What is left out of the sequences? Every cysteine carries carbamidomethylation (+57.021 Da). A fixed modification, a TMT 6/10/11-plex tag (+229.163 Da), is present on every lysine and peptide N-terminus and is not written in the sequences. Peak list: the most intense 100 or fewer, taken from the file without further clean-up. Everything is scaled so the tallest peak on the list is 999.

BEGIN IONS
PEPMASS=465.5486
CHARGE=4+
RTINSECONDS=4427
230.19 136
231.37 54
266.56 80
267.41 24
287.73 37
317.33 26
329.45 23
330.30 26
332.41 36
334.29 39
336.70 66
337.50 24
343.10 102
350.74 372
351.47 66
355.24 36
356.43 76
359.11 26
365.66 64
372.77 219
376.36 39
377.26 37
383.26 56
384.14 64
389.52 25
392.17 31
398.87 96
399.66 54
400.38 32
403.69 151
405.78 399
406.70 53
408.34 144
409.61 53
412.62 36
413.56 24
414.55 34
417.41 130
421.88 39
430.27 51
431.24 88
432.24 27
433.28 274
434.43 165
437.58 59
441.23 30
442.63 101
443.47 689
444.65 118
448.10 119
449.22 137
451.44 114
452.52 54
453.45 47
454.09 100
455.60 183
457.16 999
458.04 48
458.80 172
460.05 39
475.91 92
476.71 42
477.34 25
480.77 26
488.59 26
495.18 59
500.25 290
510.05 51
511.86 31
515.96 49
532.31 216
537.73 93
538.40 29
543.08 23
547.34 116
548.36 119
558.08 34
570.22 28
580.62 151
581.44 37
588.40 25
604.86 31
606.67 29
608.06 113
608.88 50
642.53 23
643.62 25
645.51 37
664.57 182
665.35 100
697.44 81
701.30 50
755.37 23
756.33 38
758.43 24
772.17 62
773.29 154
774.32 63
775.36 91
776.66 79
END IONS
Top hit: YHLKDVIVGK
Probability correct: 0.95
Mods: only the fixed ones; Calculated mass: 1858.1649 Da; Observed mass: 1858.165 Da; Residues whose order the peaks leave open: Y1-V6
Assigned peaks:
- 372.77: y5^2 or b5^3
- 376.36: y1
- 405.78: b6^3
- 433.28: y2
- 443.47: b7^3
- 532.31: y3
- 608.06: b6^2
- 645.51: y4
- 664.57: b7^2

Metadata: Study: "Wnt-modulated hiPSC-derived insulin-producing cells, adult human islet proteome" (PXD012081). The material is from Homo sapiens. Sample details: run type: fraction series; material: hiPSC-derived pancreatic endocrine cells and adult pancreatic islets (mixed in TMT pool); extract: basic pH reversed-phase peptide fraction. The protein sample was treated with trypsin for digestion. Spectra were acquired by CID fragmentation; the instrument was Orbitrap Fusion. Fragment tolerance: 0.5 m/z.